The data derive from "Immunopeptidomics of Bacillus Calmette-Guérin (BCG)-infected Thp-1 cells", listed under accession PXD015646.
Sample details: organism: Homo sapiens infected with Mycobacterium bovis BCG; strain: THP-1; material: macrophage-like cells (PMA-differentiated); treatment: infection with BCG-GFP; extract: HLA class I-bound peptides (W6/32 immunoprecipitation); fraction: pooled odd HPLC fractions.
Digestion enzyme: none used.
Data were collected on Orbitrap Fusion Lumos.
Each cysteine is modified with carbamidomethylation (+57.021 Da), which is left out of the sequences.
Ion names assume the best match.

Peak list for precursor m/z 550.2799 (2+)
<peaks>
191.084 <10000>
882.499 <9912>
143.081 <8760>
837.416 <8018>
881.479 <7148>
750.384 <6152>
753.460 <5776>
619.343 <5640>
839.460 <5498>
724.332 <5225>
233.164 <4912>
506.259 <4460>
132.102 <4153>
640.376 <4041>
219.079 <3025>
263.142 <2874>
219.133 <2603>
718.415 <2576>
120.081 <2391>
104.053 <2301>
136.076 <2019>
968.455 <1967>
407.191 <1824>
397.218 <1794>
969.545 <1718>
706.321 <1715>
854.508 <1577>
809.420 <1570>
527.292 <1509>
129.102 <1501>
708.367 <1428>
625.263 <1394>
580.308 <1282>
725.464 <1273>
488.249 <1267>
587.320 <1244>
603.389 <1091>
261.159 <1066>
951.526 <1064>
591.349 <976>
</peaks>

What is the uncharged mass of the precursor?
1098.545 Da; that is (m/z − 1.00728) times 2.

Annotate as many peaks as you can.
132.102 (y1); 263.142 (y2); 603.389 (y5); 718.415 (y6); 881.479 (y7); 219.079 (b2); 625.263 (b5); 724.332 (b6); 837.416 (b7); 968.455 (b8); 706.321 (b6-H2O); 191.084 (a2); 809.420 (a7); 407.191 (internal YDK); 506.259 (internal YDKV); 104.053 (imm(M)); 136.076 (imm(Y))

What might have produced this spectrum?
SMYDKVLML, 0.99

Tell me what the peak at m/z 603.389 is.
Ion y5 is the peak at m/z 603.389: the last 5 residues (KVLML), charge 1+.

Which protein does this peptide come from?
General transcription factor 3C polypeptide 5 (GTF3C5, Q9Y5Q8, Homo sapiens), residues 144 to 152.

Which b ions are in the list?
b2, b5, b6, b7 and b8.